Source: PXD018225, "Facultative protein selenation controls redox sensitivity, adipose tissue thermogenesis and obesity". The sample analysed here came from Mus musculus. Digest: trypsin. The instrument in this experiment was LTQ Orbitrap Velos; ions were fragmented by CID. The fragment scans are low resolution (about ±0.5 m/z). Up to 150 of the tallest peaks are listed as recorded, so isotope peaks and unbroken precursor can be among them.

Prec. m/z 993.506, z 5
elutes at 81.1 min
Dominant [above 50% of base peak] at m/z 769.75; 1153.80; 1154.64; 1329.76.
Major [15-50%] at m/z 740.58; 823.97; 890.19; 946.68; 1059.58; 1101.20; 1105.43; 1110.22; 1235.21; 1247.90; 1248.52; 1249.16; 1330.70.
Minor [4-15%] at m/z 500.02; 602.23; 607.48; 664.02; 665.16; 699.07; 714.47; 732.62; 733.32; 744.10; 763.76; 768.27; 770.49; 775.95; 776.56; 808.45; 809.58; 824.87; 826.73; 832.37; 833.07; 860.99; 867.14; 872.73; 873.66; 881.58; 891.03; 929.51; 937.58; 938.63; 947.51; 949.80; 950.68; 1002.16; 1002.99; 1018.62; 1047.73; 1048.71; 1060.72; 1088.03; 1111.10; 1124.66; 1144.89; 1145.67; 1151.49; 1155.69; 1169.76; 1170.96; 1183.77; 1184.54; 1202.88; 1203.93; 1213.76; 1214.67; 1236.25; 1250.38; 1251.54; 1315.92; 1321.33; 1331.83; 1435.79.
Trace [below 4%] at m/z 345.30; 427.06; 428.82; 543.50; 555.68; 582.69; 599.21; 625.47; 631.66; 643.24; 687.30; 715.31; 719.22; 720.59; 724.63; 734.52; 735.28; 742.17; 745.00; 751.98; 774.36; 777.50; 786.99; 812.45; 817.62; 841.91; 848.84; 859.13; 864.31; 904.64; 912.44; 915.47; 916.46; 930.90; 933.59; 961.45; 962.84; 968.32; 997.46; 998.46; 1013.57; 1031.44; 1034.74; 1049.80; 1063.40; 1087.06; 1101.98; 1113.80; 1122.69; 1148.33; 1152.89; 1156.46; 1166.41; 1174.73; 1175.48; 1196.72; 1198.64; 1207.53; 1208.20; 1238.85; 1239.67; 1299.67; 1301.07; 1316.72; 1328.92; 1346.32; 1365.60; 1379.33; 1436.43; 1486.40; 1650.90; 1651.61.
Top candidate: [+229.1629]-DQEPIGEMK[+229.1629]EEEEDTFEYPDTTIDLSHLQSQRPLQK[+229.1629]
Probability: 99%
Modifications: a TMT 6/10/11-plex tag on the N-terminus, a TMT 6/10/11-plex tag on K9 and a TMT 6/10/11-plex tag on K36
Chemical formula: C207[13C]12H343N50[15N]3O75S
Monoisotopic mass: 4962.4689 Da
Explained intensity: 42%
Bonds covered: 18 of 35
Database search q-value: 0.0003
From protein: Ribosome quality control complex subunit NEMF (Nemf, Q8CCP0)
Location: 749-784
Taxon: Mus musculus
Measured neutral mass: 4962.494 Da
Order not shown by the fragments: Q2-E3, P4-I5, G6-K9, E13-D14, F16-E17, S26-H27, Q29-R32, P33-K36
Labelled peaks: 345.30 is b1; 602.23 is b3; 607.48 is y8++; 664.02 is y9++; 714.47 is y4; 715.31 is y4 isotope; 744.10 is b9++; 769.75 is y18+++; 775.95 is y11++; 812.45 is b5; 823.97 is y19+++; 832.37 is y12++; 890.19 is y13++; 937.58 is b12++; 946.68 is y14++; 1047.73 is y16++; 1059.58 is b14++; 1105.43 is y17++; 1110.22 is b15++; 1153.80 is y18++; 1213.76 is y8; 1214.67 is y8 isotope; 1235.21 is y19++; 1248.52 is b17++; 1329.76 is b18++